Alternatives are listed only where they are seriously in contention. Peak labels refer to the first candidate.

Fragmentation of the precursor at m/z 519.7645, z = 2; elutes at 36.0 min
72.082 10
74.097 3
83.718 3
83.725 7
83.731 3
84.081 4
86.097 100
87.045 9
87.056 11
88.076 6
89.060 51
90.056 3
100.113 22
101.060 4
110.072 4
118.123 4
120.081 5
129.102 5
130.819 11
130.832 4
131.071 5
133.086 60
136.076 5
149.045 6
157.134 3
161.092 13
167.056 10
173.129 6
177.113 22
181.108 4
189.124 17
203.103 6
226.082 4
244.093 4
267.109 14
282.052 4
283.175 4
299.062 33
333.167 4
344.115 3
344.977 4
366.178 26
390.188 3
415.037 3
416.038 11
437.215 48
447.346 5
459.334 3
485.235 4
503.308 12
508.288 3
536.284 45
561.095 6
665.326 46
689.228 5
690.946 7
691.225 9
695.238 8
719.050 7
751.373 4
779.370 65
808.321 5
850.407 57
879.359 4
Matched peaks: 189.124: y(2) +LG, 267.109: b(2) +[+42.0106]-SH, 366.178: b(3) +V, 437.215: b(4) +A, 536.284: b(5) +V, 665.326: b(6) +E, 333.167: b(6)^2, 779.370: b(7) +N, 390.188: b(7)^2, 850.407: b(8) +A, 485.235: y(5)-18, 508.288: a(5), 751.373: a(7), 226.082: int EN-18, 244.093: int EN, 72.082: imm. V, 86.097: imm. L/I, 87.056: imm. N, 110.072: imm. H
Top candidate: [+42.0106]-SHVAVENALG, confident
Elemental formula: C44H71N13O16
Monoisotopic mass: 1037.5142 Da
Taxon: Homo sapiens
Residues the ladder does not order: S1-H2, L9-G10

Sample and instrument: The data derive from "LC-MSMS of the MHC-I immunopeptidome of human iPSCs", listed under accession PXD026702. The material is from Homo sapiens. Experimental condition: strain: hiPSC22; material: cells; treatment: untreated; extract: MHC class I immunoprecipitation (W6/32). These peptides were analyzed without prior protease digestion. Spectrometer: Q Exactive HF.